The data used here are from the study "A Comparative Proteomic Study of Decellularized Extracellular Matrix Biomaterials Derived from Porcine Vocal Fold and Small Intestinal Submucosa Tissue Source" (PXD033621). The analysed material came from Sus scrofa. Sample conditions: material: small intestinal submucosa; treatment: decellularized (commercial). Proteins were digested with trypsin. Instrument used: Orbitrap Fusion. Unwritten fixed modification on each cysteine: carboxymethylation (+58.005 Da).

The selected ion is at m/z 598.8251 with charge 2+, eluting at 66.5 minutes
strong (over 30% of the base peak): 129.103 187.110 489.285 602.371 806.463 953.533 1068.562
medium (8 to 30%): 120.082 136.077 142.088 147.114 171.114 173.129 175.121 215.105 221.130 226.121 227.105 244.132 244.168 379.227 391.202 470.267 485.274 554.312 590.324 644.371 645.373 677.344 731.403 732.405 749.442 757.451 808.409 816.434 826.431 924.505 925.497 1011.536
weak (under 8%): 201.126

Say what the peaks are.
  120.082 F immonium
  171.114 int. LG
  173.129 int. SL-CO
  175.121 y_1
  201.126 int. SL
  226.121 b_2-H2O
  227.105 b_2-NH3
  244.132 b_2
  391.202 b_3
  489.285 y_5
  590.324 prec-NH3²⁺
  602.371 y_6
  749.442 y_7
  806.463 y_8
  953.533 y_9
  1068.562 y_10

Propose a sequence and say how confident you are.
KN[+0.9840]FGFLGGSLR (confident, 99%)

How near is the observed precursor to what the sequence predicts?
From the calculated m/z, 598.8248, an error of +0.6 ppm follows.